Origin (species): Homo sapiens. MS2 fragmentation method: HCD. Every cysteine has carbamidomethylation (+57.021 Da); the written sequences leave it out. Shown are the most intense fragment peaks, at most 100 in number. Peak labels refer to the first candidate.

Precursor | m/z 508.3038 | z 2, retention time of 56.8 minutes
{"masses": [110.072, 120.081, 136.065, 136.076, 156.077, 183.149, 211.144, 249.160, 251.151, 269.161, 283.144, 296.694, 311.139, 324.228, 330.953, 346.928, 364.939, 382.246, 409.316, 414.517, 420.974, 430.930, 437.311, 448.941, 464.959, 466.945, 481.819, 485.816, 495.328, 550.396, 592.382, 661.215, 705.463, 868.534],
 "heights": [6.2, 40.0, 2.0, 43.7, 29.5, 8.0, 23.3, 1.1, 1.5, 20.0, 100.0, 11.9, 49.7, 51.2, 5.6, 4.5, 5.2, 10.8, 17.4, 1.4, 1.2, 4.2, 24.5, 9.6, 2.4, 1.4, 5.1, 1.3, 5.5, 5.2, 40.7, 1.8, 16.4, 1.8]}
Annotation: 156.08 y1, 269.16 y2, 382.25 y3, 495.33 y4, 592.38 y5, 296.69 y5++, 705.46 y6, 868.53 y7, 311.14 b2, 251.15 y2-H2O, 283.14 a2, 183.15 int(LP-CO), 211.14 int(LP), 324.23 int(LPL), 437.31 int(LPLL), 110.07 imm(H), 120.08 imm(F), 136.08 imm(Y)
Peptide call: FYLPLLIH (prob. 0.99)
Modifications: none | Elemental formula: C53H78N10O10 | Monoisotopic mass: 1014.5902 Da | Mass error: +2.8 ppm | Matched intensity: 87% | Bonds covered: 7 of 7 | Taxon: Homo sapiens | Residues the ladder does not order: none